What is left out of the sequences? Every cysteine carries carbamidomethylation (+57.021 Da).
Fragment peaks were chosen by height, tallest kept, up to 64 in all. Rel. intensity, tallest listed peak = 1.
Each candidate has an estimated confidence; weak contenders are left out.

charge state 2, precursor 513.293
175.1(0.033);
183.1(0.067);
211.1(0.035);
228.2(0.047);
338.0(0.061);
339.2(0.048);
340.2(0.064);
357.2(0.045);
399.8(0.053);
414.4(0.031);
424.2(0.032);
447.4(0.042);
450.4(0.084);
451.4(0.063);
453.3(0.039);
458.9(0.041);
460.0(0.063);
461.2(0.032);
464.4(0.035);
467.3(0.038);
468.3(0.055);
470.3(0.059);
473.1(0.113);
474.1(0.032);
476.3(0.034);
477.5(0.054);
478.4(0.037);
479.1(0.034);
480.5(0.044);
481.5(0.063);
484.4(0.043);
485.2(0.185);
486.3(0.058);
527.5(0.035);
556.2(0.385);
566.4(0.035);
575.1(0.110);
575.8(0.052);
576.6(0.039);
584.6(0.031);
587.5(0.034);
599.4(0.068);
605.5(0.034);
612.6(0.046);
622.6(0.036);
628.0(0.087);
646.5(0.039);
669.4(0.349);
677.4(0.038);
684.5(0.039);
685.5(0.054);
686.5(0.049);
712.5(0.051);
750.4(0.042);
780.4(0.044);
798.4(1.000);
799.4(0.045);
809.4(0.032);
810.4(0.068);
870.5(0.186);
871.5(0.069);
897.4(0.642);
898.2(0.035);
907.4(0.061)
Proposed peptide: KVEIAFYR, probability 99%
Formula: C49H76N12O12; Calculated mass: 1024.5706 Da; Matched intensity: 54%; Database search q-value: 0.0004; Neutral mass: 1024.571 Da; Residues whose order the peaks leave open: F6-Y7
Peak labels:
* 798.4 = y6
* 897.4 = y7
* 556.2 = y4
* 669.4 = y5
* 485.2 = y3
* 340.2 = b3-NH3
* 470.3 = b4
* 486.3 = y3 M+1
* 228.2 = b2
* 357.2 = b3
* 799.4 = y6 M+1
* 780.4 = y6-H2O
* 453.3 = b4-NH3
* 211.1 = b2-NH3
* 175.1 = y1

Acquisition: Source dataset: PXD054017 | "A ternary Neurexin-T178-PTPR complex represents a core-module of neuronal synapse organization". The study's record names Mus musculus and Rattus norvegicus. The digest was prepared with trypsin. Fragment ions were generated by CID. The fragment scans are low resolution (about ±0.5 m/z).